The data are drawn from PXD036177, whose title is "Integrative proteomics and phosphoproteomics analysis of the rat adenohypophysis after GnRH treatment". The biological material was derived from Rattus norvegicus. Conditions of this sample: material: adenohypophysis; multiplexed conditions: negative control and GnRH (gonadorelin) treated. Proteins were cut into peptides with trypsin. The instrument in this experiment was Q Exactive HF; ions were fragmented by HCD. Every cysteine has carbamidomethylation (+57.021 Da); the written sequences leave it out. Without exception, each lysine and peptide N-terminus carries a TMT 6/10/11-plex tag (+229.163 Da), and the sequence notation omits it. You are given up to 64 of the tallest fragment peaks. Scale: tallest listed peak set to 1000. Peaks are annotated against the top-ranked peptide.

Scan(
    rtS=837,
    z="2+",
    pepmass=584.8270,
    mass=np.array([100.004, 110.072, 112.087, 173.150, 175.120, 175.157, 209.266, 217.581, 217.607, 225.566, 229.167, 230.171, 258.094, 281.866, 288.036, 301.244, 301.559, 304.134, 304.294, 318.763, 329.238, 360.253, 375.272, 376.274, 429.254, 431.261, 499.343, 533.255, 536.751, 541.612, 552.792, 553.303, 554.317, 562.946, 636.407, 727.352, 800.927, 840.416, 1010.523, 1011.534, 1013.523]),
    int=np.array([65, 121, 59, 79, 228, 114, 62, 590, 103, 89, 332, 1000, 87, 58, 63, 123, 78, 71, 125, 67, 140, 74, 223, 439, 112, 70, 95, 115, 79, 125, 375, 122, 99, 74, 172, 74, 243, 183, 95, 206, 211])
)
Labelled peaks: {"y1": 175.12, "y4": 533.26, "y7": 840.42, "b1": 329.24, "b3": 499.34, "b4": 636.41, "a1": 301.24, "Imm-H": 110.07, "Imm-R-NH3": 112.09, "intact tag": 230.17}
Shortlist:
1. VLGHPCTR, probability 0.95
PTMs: only the fixed ones
Formula: C47[13C]4H86N15[15N]O13S
Theoretical neutral mass: 1167.6386 Da
Explained intensity: 33%
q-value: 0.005
From protein: protein-tyrosine-phosphatase (Ptprm, A0A0G2K8V0)
Taxon: Rattus norvegicus
Precursor neutral mass: 1167.639 Da